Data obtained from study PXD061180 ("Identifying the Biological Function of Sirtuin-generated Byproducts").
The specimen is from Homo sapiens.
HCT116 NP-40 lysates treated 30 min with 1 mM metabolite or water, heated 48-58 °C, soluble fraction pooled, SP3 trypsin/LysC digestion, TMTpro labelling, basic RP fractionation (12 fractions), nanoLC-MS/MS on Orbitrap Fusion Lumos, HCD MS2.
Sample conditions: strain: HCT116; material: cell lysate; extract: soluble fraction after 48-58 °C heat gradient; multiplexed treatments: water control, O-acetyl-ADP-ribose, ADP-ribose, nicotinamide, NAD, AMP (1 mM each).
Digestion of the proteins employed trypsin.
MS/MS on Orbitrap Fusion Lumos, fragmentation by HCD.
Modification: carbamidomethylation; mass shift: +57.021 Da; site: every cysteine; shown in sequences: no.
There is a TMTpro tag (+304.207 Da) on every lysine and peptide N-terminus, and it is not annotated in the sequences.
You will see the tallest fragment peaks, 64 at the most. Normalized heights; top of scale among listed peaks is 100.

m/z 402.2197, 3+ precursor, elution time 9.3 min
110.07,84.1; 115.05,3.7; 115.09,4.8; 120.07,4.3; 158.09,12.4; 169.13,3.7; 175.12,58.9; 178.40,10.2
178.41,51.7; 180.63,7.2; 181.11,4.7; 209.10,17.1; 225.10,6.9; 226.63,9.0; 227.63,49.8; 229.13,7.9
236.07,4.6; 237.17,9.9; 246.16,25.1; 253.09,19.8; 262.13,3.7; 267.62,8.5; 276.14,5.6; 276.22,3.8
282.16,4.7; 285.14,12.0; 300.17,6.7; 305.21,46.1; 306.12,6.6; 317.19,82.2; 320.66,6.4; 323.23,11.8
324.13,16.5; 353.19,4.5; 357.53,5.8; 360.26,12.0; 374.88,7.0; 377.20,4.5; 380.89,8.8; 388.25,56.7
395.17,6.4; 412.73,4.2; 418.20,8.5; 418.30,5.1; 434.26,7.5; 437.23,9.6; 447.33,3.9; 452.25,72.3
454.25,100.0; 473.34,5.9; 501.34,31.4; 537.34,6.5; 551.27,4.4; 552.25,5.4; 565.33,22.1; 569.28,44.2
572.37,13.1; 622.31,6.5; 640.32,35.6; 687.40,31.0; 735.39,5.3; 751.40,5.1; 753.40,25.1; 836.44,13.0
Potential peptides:
1) M[Oxidation]LADHAAR | 99%
Theoretical neutral mass: 1203.6355 Da
Intensity explained: 76%
Backbone bonds with an ion: 7 of 7
Peptide ends: one end was not made by the enzyme
Order not fixed by the main ion series: none
Ions assigned: immonium H 110.07, y1-NH3 158.09, y1 175.12, int(HA-CO) 181.11, int(HA) 209.10, int(DH-CO) 225.10, y4++ 227.63, y2-NH3 229.13, y2 246.16, int(DH) 253.09, y5-H2O++ 276.14, y5++ 285.14, y3-NH3 300.17, tag ion 305.21, y3 317.19, y6++ 320.66, int(ADH) 324.13, y7++ 377.20, prec-CH4SO+++ 380.89, int(ADHA) 395.17, y4-NH3 437.23, b1 452.25, y4 454.25, b2-CH4SO 501.34, a2 537.34, y5-H2O 551.27, y5-NH3 552.25, b2 565.33, y5 569.28, b3-CH4SO 572.37, y6-H2O 622.31, y6 640.32, b4-CH4SO 687.40, y7-H2O 735.39, b4 751.40, y7 753.40